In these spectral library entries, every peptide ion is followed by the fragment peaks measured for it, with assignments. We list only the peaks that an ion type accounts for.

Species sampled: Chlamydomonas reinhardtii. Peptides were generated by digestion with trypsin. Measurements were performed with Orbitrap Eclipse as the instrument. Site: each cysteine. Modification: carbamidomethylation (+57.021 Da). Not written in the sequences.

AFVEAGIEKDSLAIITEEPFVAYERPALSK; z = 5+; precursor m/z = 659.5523
191.118,52 [a2+]
203.102,9 [internal TE-CO]
213.087,6 [internal TE-H2O]
215.139,8 [internal IT]
217.133,16 [internal PF-CO]
219.112,32 [b2+]
229.118,6 [internal VE]
231.097,20 [internal TE]
234.144,7 [y2+]
245.128,17 [internal PF]
300.155,6 [internal VEA]
318.181,13 [b3+]
344.197,6 [internal PFV]
360.139,9 [internal TEE]
447.223,6 [b4+]
459.921,13 [y12+++]
460.255,15 [y12+++ 13C]
515.318,6 [y5+]
517.784,14 [y9++]
567.319,8 [y10++]
574.285,6 [b11++]
617.329,10 [y16+++]
621.822,8 [b12-H2O++]
630.826,11 [b12++]
640.852,9 [y11++]
666.344,28 [b13++]
671.419,7 [y6+]
688.367,6 [b7+]
689.378,100 [y12++]
722.886,15 [b14++]
744.894,15 [y13-H2O++]
753.899,27 [y13++]
817.407,6 [b8+]
818.420,41 [y14++]
859.938,6 [y15-H2O++]
868.943,78 [y15++]
885.466,7 [b17-H2O++]
925.485,31 [y16++]
963.522,17 [y8+]
1034.559,24 [y9+]
1129.550,7 [b11-H2O+]
1133.626,14 [y10+]
1147.557,6 [b11+]
1148.565,7 [b11+ 13C]
1331.680,25 [b13+]
1377.749,12 [y12+]
1444.767,6 [b14+]
Assignment confidence: confident, 99%

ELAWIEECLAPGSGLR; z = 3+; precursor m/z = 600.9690
159.092,4 [Imm-W]
215.139,6 [a2+]
243.134,6 [b2+]
258.124,3 [internal AW]
293.669,28 [y6++]
314.171,4 [b3+]
372.176,3 [internal IEE]
482.240,6 [b4-H2O+]
489.278,11 [y5+]
500.251,4 [b4+]
532.206,3 [internal IEEC]
586.331,100 [y6+]
613.335,5 [b5+]
657.369,17 [y7+]
770.451,5 [y8+]
1031.451,9 [b8+]
1144.535,4 [b9+]
Assignment confidence: confident, 99%

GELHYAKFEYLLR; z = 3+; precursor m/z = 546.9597
159.076,15 [a2+]
175.119,14 [y1+]
187.071,22 [b2+]
251.150,20 [internal LH]
288.203,27 [y2+]
301.129,18 [internal HY]
401.287,31 [y3+]
409.220,14 [a4+]
420.736,22 [y6++]
437.214,25 [b4+]
447.243,41 [y10+++]
473.742,19 [b8++]
484.782,24 [y7++]
484.938,47 [y11+++]
520.299,16 [y8++]
538.262,18 [b9++]
541.289,14 [precursor-NH3+++]
564.351,97 [y4+]
600.277,11 [b5+]
601.833,40 [y9++]
670.361,100 [y10++]
671.315,35 [b6+]
693.393,73 [y5+]
726.903,31 [y11++]
799.408,14 [b7+]
840.461,47 [y6+]
968.557,17 [y7+]
1039.594,23 [y8+]
Assignment confidence: confident, 99%

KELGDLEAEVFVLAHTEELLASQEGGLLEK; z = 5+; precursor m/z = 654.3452
201.087,15 [internal EA]
216.098,18 [internal SQ]
243.134,15 [internal EL]
247.144,26 [internal VF]
258.145,19 [b2+]
389.239,30 [y3+]
493.245,33 [b9++]
542.780,18 [b10++]
543.279,71 [b5+]
559.345,21 [y5+]
616.366,100 [y6+]
656.362,48 [b6+]
745.408,96 [y7+]
785.403,81 [b7+]
856.439,78 [b8+]
873.466,25 [y8+]
960.499,57 [y9+]
985.483,75 [b9+]
1006.007,29 [b18++]
1006.504,52 [b18++ 13C]
1031.537,42 [y10+]
1062.547,37 [b19++]
1084.550,35 [b10+]
Assignment confidence: confident, 99%